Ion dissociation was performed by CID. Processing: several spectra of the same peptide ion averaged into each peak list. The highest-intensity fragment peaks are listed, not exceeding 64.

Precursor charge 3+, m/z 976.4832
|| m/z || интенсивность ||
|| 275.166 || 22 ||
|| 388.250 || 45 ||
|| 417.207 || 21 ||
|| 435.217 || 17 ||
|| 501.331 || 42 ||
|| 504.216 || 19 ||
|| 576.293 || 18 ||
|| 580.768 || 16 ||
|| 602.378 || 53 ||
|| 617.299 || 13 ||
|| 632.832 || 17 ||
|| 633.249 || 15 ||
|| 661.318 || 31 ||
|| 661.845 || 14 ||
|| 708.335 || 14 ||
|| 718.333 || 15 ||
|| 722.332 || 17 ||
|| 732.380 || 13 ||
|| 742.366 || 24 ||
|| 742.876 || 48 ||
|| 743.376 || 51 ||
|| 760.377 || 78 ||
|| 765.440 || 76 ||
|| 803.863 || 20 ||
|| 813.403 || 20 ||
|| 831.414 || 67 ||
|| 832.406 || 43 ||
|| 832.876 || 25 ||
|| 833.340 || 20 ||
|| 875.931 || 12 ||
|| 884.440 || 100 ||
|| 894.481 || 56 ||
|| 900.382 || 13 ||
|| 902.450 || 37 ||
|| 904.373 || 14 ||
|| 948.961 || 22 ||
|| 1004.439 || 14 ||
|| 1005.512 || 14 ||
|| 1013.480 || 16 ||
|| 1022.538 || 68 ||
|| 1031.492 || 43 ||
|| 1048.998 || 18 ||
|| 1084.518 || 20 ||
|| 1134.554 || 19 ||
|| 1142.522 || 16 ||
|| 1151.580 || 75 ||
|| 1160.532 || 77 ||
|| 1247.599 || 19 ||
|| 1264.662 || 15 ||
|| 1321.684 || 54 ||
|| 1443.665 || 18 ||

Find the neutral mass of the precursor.
(m/z − 1.00728) × 3 = 2926.428 Da.

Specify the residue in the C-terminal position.
Lysine, K.

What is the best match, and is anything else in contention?
IFSSPEVAAEEPWYGIEQEYTLLQK
Estimated probability: 99%

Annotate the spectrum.
884.440 -> y14²⁺, 760.377 -> b7, 1160.532 -> b11, 765.440 -> y6, 1151.580 -> y9, 1022.538 -> y8, 831.414 -> b8, 894.481 -> y7, 1321.684 -> y11, 602.378 -> y5, 743.376 -> y12²⁺+i, 742.876 -> y12²⁺, 388.250 -> y3, 832.406 -> b8+i, 1031.492 -> b10, 501.331 -> y4, 902.450 -> b9, 742.366 -> b7-H2O, 948.961 -> y15²⁺, 275.166 -> y2, 417.207 -> b4-H2O, 813.403 -> b8-H2O, 1084.518 -> y18²⁺, 504.216 -> internal-PWYG, 1134.554 -> y9-NH3, 576.293 -> y9²⁺, 1048.998 -> y17²⁺, 1443.665 -> b13, 435.217 -> b4, 632.832 -> y10²⁺, 1013.480 -> y16²⁺, 1142.522 -> b11-H2O, 1264.662 -> y10, 1005.512 -> y8-NH3, 732.380 -> a7, 617.299 -> internal-PWYGI, 875.931 -> y14-NH3²⁺

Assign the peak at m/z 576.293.
mz=576.293; ion=y9²⁺; description=the last 9 residues (EQEYTLLQK), charge 2+

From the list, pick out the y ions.
y2, y3, y4, y5, y6, y7, y8, y9, y10, y11, y12, y14, y15, y16, y17 and y18.